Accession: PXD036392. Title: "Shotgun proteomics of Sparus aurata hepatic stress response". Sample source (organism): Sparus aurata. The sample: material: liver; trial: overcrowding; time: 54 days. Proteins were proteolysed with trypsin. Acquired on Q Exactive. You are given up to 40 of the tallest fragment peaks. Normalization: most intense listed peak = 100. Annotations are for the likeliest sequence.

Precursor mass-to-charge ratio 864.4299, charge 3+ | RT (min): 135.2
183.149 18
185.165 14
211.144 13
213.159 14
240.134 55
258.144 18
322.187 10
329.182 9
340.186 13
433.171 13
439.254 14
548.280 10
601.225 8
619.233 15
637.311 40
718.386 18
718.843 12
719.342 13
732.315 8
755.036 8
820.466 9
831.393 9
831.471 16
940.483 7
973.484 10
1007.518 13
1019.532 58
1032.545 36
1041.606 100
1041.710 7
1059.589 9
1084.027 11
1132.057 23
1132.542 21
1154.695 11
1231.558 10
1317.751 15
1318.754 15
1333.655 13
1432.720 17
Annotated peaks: y6 at 820.47; y8 +PD at 1032.55; y10 +WD at 1333.66; y11 +V at 1432.72; y16^2 at 973.48; y19^2 +PGY at 1132.06; b3 +GSL at 258.14; b4 +A at 329.18; b3-H2O at 240.13; internal-PGYD at 433.17; internal-PGYDAD at 619.23
Match: GSLAPGYDADLVVWDPDREFQIK
Probability: 90%
Modifications: none
Chemical formula: C118H175N29O37
Precursor error: -1.0 ppm
Share of listed intensity explained: 30%
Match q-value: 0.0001
Protein match: allantoinase (zgc:103559, A0A671VRV0)
Residues: 391-413
Precursor neutral mass: 2590.268 Da
Residues whose order the peaks leave open: G1-L3, P5-Y7, D8-V12, W14-D15, P16-D17, R18-K23
Probably mixed in: VIVHDDTLNHEYLPILGLPEFR/3 at m/z 864.13, with b2 at 213.16; y2 at 322.19; y4 at 548.28; y6 at 718.39; y7 at 831.47; b9 at 1007.52; y9 at 1041.61; y10 at 1154.70; y11 at 1317.75